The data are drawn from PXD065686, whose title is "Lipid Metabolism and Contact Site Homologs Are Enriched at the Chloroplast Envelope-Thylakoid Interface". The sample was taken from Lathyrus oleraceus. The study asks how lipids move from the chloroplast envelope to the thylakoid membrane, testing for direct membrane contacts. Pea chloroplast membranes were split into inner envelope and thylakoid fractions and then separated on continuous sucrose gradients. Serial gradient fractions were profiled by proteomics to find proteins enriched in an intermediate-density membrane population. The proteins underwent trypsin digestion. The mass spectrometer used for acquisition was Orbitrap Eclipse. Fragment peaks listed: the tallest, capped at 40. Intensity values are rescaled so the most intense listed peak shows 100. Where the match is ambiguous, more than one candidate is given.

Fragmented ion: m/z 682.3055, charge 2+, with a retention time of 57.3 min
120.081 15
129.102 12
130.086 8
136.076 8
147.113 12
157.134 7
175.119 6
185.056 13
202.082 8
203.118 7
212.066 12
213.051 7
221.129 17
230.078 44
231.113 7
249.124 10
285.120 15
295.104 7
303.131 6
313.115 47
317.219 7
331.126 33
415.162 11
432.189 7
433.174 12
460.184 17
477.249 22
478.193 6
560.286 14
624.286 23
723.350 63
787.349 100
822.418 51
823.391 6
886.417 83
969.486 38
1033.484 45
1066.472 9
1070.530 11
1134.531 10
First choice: DNTFVYM(ox)C(cam)GLK - 99%
Modifications: oxidation on M7 and carbamidomethylation on C8
Theoretical neutral mass: 1362.5948 Da
Mass error: +1.2 ppm
Matched intensity: 88%
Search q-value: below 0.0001
Measured neutral mass: 1362.596 Da
Stretches of unproven order: D1-N2, G9-L10
Identified fragments:
immonium F: 120.08
y1-H2O: 129.10
y1-NH3: 130.09
immonium Y: 136.08
y1: 147.11
a2: 202.08
b2-H2O: 212.07
b2-NH3: 213.05
internal TF-CO: 221.13
b2: 230.08
internal TF-H2O: 231.11
internal TF: 249.12
a3: 303.13
b3-H2O: 313.12
y3: 317.22
b3: 331.13
b4-H2O: 460.18
y4: 477.25
b4: 478.19
y5-CH4SO: 560.29
y5: 624.29
y6-CH4SO: 723.35
y6: 787.35
y7-CH4SO: 822.42
y7: 886.42
y8-CH4SO: 969.49
y8: 1033.48
y9-CH4SO: 1070.53
y9: 1134.53